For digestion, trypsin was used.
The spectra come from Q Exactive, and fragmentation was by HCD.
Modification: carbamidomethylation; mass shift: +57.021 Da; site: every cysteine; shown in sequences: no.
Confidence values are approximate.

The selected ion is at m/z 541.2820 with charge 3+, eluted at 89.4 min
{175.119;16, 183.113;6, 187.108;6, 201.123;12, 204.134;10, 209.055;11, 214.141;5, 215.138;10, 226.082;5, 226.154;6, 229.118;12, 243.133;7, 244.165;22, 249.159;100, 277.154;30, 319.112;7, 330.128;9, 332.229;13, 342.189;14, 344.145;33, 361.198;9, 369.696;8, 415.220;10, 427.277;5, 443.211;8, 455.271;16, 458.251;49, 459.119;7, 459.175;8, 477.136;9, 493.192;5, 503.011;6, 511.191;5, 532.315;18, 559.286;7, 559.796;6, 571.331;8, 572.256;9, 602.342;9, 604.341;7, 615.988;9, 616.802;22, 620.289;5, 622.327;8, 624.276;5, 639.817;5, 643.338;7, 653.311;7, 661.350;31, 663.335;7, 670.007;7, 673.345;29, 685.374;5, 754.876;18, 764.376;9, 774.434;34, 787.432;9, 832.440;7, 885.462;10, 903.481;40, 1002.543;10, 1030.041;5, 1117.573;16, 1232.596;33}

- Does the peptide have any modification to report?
  No, none.

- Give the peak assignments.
  a(2) = 249.159 | y(8) = 903.481 | y(7) = 774.434 | int IDD = 344.145 | y(11) = 1232.596 | y(6) = 661.350 | b(2) = 277.154 | y(12)^2+ = 673.345 | y(11)^2+ = 616.802 | y(13)^2+ = 754.876 | y(10) = 1117.573 | y(3) = 332.229 | int ID-CO = 201.123 | int ID = 229.118 | int EI-CO = 215.138 | y(9) = 1002.543 | y(2) = 204.134 | y(8)-H2O = 885.462 | int DDV = 330.128 | int IDDV = 443.211 | int DDVE = 459.175 | int EI = 243.133 | y(6)-H2O = 643.338 | y(10)^2+ = 559.286 | y(2)-NH3 = 187.108 | b(5) = 620.289

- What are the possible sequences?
  IYIDDVEIEAEKGK (prob. 99%)